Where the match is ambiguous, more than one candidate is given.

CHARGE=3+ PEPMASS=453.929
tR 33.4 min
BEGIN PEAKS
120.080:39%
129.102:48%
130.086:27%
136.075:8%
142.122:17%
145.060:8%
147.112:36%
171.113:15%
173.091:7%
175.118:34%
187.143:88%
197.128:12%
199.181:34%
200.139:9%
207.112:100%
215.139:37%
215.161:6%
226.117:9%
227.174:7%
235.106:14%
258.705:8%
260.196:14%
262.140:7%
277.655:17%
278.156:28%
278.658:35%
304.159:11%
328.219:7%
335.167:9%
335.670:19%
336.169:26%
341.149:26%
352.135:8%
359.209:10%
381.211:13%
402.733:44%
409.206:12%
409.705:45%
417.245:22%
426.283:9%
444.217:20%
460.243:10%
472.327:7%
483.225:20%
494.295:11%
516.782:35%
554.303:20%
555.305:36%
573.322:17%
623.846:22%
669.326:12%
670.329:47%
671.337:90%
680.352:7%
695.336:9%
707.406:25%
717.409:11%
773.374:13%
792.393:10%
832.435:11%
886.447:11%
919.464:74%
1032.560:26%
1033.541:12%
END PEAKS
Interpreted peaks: 147.112 y1 +K, 260.196 y2 +I, 717.409 y6, 359.209 y6++, 832.435 y7 +D, 919.464 y8 +S, 460.243 y8++, 1032.560 y9 +I, 516.782 y9++, 573.322 y10++ +L, 623.846 y11++ +T, 215.139 b2 +IT, 328.219 b3 +L, 129.102 y1-H2O, 130.086 y1-NH3, 197.128 b2-H2O, 187.143 a2
Possible peptides:
  ITLISDAKEEIK | 99%
Calculated mass: 1358.7657 Da; Share of listed intensity explained: 33%; Backbone bonds with an ion: 8 of 11; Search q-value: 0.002; Order not fixed by the main ion series: A7-E10

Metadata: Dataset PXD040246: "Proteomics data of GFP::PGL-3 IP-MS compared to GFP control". The specimen is from Caenorhabditis elegans. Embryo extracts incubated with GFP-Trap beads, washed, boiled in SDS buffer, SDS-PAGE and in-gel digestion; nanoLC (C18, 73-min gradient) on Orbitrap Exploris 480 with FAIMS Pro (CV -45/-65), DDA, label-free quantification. The sample: material: embryos; treatment: heat stress (26 °C); extract: GFP-Trap immunoprecipitation. Digestion protease: trypsin. MS/MS on Orbitrap Exploris 480, fragmentation by HCD.